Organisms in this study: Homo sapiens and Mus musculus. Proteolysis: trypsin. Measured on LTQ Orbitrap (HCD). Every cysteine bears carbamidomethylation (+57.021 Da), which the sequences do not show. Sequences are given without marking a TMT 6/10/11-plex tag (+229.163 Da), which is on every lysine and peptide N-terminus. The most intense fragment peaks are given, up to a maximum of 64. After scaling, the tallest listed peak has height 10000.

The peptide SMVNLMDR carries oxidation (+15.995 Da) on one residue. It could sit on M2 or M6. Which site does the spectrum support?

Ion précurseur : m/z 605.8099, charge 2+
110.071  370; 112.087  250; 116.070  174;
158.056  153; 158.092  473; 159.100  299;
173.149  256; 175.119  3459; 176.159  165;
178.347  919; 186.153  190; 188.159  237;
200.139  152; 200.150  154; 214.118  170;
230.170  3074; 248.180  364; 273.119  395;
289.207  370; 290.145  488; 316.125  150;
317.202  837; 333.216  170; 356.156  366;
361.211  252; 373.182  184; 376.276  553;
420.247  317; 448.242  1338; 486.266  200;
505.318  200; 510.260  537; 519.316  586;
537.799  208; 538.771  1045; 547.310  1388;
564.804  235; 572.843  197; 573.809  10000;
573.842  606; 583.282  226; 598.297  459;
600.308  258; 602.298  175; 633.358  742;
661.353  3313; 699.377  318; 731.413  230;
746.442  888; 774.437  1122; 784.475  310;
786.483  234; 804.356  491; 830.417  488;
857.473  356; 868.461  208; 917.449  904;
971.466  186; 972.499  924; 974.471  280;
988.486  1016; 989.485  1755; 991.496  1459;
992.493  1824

It is M6, and not M2, that fits b2 at 448.242, b3 at 547.310 and b4 at 661.353. Position of the modification: M6. Written out: SMVNLM[+15.9949]DR.

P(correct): 99%
Fragment matches: 573.809 prec-64^2 | 175.119 y1 | 661.353 b4 | 230.170 cleaved tag | 547.310 b3 | 448.242 b2 | 774.437 b5 | 972.499 b7-64 | 746.442 a5 | 317.202 b1 | 633.358 a4 | 519.316 a3 | 290.145 y2 | 830.417 y7-64 | 158.092 y1-17 | 273.119 y2-17 | 289.207 a1 | 857.473 b6-64 | 699.377 y6-64 | 420.247 a2 | 600.308 y5-64 | 112.087 R-17 immonium | 486.266 y4-64 | 373.182 y6-18^2